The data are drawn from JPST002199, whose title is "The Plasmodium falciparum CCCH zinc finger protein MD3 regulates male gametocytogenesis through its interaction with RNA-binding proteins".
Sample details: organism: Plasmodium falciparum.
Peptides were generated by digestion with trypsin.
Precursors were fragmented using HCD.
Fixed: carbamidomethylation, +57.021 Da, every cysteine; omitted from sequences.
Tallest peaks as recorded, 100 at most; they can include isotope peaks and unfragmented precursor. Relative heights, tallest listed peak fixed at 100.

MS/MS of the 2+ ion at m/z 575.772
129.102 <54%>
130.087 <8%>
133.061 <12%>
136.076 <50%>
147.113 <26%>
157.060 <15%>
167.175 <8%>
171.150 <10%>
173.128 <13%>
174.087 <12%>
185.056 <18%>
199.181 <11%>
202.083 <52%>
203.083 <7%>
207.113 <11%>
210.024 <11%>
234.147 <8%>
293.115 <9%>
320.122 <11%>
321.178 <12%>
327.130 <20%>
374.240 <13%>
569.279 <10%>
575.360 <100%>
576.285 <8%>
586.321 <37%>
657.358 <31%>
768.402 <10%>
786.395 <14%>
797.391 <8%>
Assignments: 129.102 is y1-H2O, 130.087 is y1-NH3, 136.076 is Imm-Y, 147.113 is y1, 174.087 is a2, 185.056 is b2-NH3, 202.083 is b2, 293.115 is internal YE, 327.130 is internal PDN, 374.240 is y3, 586.321 is y5, 657.358 is y6, 786.395 is y7
Assignment: SNYEAPDNIK (prob. 0.99)
Mods: none
Elemental formula: C49H75N13O19
Calculated monoisotopic mass: 1149.5302 Da
Matched intensity: 56%
Bonds covered: 6 of 9
Neutral mass: 1149.529 Da
Order taken from the database: S1-N2, P6-D7, N8-I9